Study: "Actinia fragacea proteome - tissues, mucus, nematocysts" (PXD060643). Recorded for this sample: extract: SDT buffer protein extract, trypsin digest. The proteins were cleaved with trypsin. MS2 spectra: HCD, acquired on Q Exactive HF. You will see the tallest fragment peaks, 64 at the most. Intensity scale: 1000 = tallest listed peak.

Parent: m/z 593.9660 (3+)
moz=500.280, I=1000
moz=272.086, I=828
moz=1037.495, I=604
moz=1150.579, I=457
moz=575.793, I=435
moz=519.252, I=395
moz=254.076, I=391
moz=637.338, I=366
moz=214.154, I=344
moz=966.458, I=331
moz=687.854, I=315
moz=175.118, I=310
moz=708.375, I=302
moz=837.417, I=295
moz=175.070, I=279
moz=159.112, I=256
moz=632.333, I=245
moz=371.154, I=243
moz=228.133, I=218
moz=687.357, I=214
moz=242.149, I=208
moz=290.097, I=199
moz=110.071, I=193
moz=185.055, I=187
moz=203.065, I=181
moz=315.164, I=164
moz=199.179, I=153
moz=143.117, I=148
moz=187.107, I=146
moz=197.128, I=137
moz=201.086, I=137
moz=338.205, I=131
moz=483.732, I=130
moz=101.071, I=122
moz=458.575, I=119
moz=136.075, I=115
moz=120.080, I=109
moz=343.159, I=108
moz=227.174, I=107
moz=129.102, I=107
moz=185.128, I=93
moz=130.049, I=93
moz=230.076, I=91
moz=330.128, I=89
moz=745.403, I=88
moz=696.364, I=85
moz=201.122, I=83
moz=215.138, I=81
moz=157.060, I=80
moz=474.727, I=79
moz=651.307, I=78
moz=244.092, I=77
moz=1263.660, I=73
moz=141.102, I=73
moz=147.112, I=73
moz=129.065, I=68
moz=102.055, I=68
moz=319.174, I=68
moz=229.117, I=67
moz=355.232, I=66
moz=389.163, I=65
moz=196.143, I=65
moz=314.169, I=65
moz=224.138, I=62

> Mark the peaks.
m/z 175.118: y1
m/z 500.280: y4
m/z 637.338: y5
m/z 319.174: y5 2+
m/z 708.375: y6
m/z 837.417: y7
m/z 966.458: y8
m/z 483.732: y8 2+
m/z 1037.495: y9
m/z 519.252: y9 2+
m/z 1150.579: y10
m/z 575.793: y10 2+
m/z 1263.660: y11
m/z 632.333: y11 2+
m/z 696.364: y12 2+
m/z 203.065: b2
m/z 290.097: b3
m/z 389.163: b4
m/z 474.727: y8-H2O 2+
m/z 687.357: y12-H2O 2+
m/z 687.854: y12-NH3 2+
m/z 185.055: b2-H2O
m/z 272.086: b3-H2O
m/z 371.154: b4-H2O
m/z 175.070: a2
m/z 159.112: internal SV-CO
m/z 185.128: internal LA
m/z 187.107: internal SV
m/z 199.179: internal IL-CO
m/z 201.086: internal AE
m/z 201.122: internal LD-CO
m/z 214.154: internal QI-CO
m/z 227.174: internal IL
m/z 228.133: internal VQ
m/z 229.117: internal LD
m/z 242.149: internal QI
m/z 314.169: internal LAE
m/z 315.164: internal SVQ
m/z 330.128: internal AEE
m/z 355.232: internal QIL
m/z 101.071: immonium Q
m/z 102.055: immonium E
m/z 110.071: immonium H

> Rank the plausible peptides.
DSSVQILAEEAHPLDR
Assignment confidence: near certain

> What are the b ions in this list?
b2, b3 and b4.

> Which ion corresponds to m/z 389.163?
Identity of m/z 389.163: b4 - the first 4 residues (DSSV), charge 1+.

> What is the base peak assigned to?
It is y4 at m/z 500.280: the last 4 residues (PLDR), charge 1+.